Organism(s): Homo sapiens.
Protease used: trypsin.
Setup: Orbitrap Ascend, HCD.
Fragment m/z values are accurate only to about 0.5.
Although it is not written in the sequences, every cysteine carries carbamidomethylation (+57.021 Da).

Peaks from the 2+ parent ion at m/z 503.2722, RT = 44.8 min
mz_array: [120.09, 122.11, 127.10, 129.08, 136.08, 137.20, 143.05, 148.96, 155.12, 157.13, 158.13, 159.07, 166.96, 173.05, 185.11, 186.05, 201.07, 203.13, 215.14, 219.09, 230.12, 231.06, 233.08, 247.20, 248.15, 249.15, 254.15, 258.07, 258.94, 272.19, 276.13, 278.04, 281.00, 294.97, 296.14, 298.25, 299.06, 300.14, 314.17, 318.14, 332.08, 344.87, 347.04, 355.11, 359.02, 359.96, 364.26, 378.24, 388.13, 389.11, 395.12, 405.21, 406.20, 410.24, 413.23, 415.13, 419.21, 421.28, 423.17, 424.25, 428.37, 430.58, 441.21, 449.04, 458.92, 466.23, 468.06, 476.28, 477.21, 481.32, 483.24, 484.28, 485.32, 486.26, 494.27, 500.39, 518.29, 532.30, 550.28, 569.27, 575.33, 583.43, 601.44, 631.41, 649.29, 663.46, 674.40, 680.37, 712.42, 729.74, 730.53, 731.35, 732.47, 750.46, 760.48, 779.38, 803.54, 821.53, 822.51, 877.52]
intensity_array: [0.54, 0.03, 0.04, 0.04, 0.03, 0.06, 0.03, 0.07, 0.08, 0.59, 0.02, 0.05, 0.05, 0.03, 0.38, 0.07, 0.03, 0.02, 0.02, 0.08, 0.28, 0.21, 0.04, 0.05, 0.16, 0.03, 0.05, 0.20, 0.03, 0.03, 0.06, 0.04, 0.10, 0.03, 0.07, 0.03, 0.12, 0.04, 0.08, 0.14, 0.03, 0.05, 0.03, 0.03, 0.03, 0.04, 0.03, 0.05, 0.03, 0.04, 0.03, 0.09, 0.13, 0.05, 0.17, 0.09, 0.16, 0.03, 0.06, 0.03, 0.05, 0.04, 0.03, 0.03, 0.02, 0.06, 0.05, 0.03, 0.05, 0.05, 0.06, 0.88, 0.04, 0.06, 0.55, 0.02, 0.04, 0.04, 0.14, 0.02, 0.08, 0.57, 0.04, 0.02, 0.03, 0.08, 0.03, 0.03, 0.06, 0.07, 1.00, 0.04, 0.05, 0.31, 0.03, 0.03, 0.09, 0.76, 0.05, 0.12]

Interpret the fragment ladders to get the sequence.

The precursor at m/z 503.2722, charge 2+, has a neutral mass of 1004.530 Da.

From a start of water plus a proton (19.018), the y ions read from the C-terminal end:
y 185.11: +166.09 = residues not identified by this step
y 314.17: +129.06 = E
y 413.23: +99.06 = V
y 484.28: +71.05 = A
y 583.43: +99.15 = V
y 730.53: +147.10 = F
y 877.52: +146.99 = F
Between the last y ion and the whole peptide (MH+): 128.02 = K/Q

b ladder, read from the N-terminal end, beginning with a proton (1.007):
b2 276.13: +275.12 = a gap that fits C(+57.02) + D, or F + K/Q, or K/Q + M(+15.99) (order open)
b3 423.17: +147.04 = F
b 821.53: +398.36 = residues not identified by this step
MH+ minus water minus the last b ion: 166.00 = residues not identified by this step

Sequence with mass gaps: (K/Q)FFVAVE[166.09 Da].

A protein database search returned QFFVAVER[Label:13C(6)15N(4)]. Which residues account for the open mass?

Gap 166.09 -> R[Label:13C(6)15N(4)] (166.109)
Total: 1004.532 Da calculated, 1004.530 Da from the precursor.

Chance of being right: 99%
Matched peaks:
y1 +R[Label:13C(6)15N(4)]	185.11
y2 +E	314.17
y3 +V	413.23
y4 +A	484.28
y5 +V	583.43
y6 +F	730.53
y7 +F	877.52
b2 +QF	276.13
b3 +F	423.17
b7	821.53
y6-H2O	712.42
b2-H2O	258.07
b3-H2O	405.21
b3-NH3	406.20
b5-H2O	575.33
b6-H2O	674.40
b7-H2O	803.54
a2	248.15
parent-H2O++	494.27
imm(F)	120.09
y4 iso1	485.32
y6 iso1	731.35
b7 iso1	822.51